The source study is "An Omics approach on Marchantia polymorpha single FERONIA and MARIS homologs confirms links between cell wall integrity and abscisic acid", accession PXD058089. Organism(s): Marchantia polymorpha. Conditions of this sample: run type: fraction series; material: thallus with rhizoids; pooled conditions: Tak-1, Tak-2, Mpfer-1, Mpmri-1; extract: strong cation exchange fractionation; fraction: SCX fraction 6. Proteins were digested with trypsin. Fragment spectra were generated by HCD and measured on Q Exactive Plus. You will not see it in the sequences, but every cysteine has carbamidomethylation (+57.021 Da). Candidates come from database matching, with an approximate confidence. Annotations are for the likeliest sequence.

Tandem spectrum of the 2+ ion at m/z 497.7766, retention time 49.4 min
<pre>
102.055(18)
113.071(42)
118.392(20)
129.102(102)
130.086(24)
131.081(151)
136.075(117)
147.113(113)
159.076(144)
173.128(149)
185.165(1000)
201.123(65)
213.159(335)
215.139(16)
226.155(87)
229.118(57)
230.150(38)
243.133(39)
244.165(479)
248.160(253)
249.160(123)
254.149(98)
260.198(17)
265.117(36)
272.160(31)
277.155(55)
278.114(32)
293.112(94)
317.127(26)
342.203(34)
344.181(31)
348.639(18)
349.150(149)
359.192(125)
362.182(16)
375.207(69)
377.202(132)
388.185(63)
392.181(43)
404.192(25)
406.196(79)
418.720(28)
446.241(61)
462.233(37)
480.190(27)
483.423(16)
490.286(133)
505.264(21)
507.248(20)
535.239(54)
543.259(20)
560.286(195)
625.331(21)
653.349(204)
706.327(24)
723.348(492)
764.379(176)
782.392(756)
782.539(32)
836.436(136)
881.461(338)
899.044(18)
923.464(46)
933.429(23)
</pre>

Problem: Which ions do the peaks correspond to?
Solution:
147.113  y1 +K
248.160  y2 +T
377.202  y3 +E
490.286  y4 +L
653.349  y5 +Y
782.392  y6 +E
881.461  y7 +V
213.159  b2 +IV
342.203  b3 +E
505.264  b4 +Y
129.102  y1-H2O
130.086  y1-NH3
230.150  y2-H2O
359.192  y3-H2O
764.379  y6-H2O
185.165  a2
201.123  internal VE-CO
215.139  internal LE-CO
229.118  internal VE
243.133  internal LE
249.160  internal YL-CO
265.117  internal EY-CO
277.155  internal YL
293.112  internal EY
344.181  internal LET
388.185  internal EYL-H2O
392.181  internal VEY
406.196  internal EYL
507.248  internal YLET
535.239  internal EYLE
102.055  imm(E)
136.075  imm(Y)

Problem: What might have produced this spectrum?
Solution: IVEYLETK
Confidence: 99%
Runners-up: none found
Looks chimeric with: ASIYNAMPK, charge 2, m/z 497.75; its peaks: b2 159.076, y2 244.165, b3 272.160, y3 375.207, y4 446.241, y5 560.286, y6 723.348, y7 836.436, y8 923.464